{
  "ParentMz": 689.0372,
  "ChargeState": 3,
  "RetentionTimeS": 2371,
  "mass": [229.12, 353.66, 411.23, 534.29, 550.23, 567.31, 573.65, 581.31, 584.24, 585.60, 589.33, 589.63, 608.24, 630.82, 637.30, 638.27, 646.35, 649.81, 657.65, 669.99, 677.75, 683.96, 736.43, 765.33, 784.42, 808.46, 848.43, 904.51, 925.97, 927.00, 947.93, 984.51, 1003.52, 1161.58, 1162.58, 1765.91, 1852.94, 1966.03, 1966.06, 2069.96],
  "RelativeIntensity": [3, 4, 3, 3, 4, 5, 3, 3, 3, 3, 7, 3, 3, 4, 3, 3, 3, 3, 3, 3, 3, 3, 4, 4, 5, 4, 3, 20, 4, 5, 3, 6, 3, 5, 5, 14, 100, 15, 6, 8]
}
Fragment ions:
  229.12 int. LD
  534.29 y9^2+
  550.23 int. DRDY
  581.31 b10^2+
  736.43 y6
  904.51 y8
  1161.58 b10
  1162.58 b10 isotope
  1765.91 y15
  1852.94 y16
  1966.03 y17
Top hit: VISAQLDRDYPALEALYK - 0.90
Modified residues: none
Formula: C94H149N23O29
Precursor mass error: +0.3 ppm
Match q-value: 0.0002
Source protein: N-acyl-L-amino acid amidohydrolase (CCNA_02900, A0A0H3CBR1)
Residues: 31-48

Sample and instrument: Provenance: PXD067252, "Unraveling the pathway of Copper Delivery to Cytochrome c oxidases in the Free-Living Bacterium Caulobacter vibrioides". In terms of species, the sample is from Caulobacter vibrioides NA1000. The sample: strain: NA1000; material: whole cells. Protease used: trypsin. The instrument was timsTOF Pro.